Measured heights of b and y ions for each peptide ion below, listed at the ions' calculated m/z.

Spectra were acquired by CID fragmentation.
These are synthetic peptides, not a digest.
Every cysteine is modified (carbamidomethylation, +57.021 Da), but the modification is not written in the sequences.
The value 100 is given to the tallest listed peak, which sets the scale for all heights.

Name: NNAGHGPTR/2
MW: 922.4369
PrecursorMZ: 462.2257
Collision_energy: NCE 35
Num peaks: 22
175.12 23 y1
215.62 4 y4 2+
229.09 43 b2
247.61 34 b5 2+
276.17 6 y2
284.15 18 y5 2+
300.13 34 b3
312.66 13 y6 2+
348.18 34 y7 2+
357.15 14 b4
373.22 31 y3
375.17 12 b8 2+
405.20 53 y8 2+
430.24 96 y4
494.21 30 b5
551.23 19 b6
567.30 47 y5
624.32 100 y6
648.28 7 b7
695.36 67 y7
749.33 11 b8
809.40 6 y8

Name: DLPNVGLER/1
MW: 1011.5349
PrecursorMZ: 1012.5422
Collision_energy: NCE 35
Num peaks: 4
573.34 1 y5
687.38 1 y6
784.43 8 y7
897.52 100 y8

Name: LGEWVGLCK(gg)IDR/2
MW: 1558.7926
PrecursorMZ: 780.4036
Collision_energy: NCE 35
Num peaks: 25
290.15 3 y2
300.16 4 b3
403.23 4 y3
486.23 10 b4
488.26 2 y7 2+
537.79 4 y8 2+
579.29 1 b9 2+
585.30 14 b5
630.83 17 y9 2+
635.83 2 b10 2+
642.32 6 b6
645.37 12 y4
693.35 4 b11 2+
695.35 10 y10 2+
723.86 16 y11 2+
755.41 10 b7
805.40 24 y5
915.44 3 b8
918.48 15 y6
975.50 100 y7
1074.57 22 y8
1157.58 5 b9
1260.65 4 y9
1270.66 5 b10
1385.69 5 b11